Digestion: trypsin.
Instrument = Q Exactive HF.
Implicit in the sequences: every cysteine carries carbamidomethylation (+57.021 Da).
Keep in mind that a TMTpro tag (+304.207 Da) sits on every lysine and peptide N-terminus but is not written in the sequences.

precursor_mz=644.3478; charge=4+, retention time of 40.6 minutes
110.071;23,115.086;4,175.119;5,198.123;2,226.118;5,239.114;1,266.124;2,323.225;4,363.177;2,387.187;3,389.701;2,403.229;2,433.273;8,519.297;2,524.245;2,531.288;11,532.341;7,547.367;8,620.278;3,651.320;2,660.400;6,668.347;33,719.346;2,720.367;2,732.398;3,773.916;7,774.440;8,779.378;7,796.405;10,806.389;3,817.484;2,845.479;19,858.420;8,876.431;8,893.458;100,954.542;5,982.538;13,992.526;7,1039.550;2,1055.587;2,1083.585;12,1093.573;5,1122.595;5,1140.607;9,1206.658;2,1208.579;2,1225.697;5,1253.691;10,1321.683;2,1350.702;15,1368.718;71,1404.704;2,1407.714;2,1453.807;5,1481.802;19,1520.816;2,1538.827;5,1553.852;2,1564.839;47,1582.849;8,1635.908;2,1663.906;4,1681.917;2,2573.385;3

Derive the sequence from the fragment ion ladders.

Precursor (4+) at m/z 644.3478: neutral mass 2573.362 Da.

y series from the C-terminal end, starting value H2O + H+ (19.018):
y1 175.119: +156.101 = R
y3 403.229: +228.110 = a gap that may be D + L/I, or E + V, or M + P (this step gives no order)
y4 531.288: +128.059 = Q
y5 668.347: +137.059 = H
y6 796.405: +128.058 = Q
y7 893.458: +97.053 = P
y8 992.526: +99.068 = V
y9 1093.573: +101.047 = T
y10 1206.658: +113.085 = L/I
y11 1321.683: +115.025 = D
Gap between the last y ion and the whole peptide (MH+): 1252.69 = a gap of unknown composition

Starting from a proton (1.007), the b series reads from the N-terminus:
b1 433.273: +432.266 = Q with the terminal +304.21
b2 532.341: +99.068 = V
b3 660.400: +128.059 = Q
b4 774.440: +114.040 = N
b5 845.479: +71.039 = A
b6 982.538: +137.059 = H
b7 1083.585: +101.047 = T
b8 1140.607: +57.022 = G
b9 1253.691: +113.084 = L/I
b10 1368.718: +115.027 = D
b11 1481.802: +113.084 = L/I
b12 1582.849: +101.047 = T
b13 1681.917: +99.068 = V

Result: QVQNAHTGLDLTVPQHQ[gap 228.110]R, incomplete where a mass is shown. L stands for leucine or isoleucine, which have the same mass.

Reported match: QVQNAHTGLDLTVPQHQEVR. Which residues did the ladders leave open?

228.110: EV, 228.111 by calculation
Total: 2573.363 Da calculated, 2573.362 Da from the precursor.

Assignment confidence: secure, 99%
Matched peaks:
mz,ion
175.12,y1
403.23,y3
531.29,y4
668.35,y5
796.41,y6
893.46,y7
992.53,y8
1093.57,y9
1206.66,y10
1321.68,y11
433.27,b1
532.34,b2
660.40,b3
774.44,b4
845.48,b5
982.54,b6
1083.59,b7
1140.61,b8
1253.69,b9
1368.72,b10
1481.80,b11
1582.85,b12
1681.92,b13
651.32,y5-NH3
779.38,y6-NH3
389.70,y6-H2O 2+
876.43,y7-NH3
1122.60,b8-H2O
1350.70,b10-H2O
732.40,b11-H2O 2+
1564.84,b12-H2O
1663.91,b13-H2O
817.48,a5
954.54,a6
1055.59,a7
1225.70,a9
1453.81,a11
198.12,int(PQ-CO)
226.12,int(PQ)
239.11,int(HT)
266.12,int(QH)
363.18,int(PQH)
387.19,int(TGLD)
620.28,int(PQHQE)
719.35,int(PQHQEV)
110.07,H immonium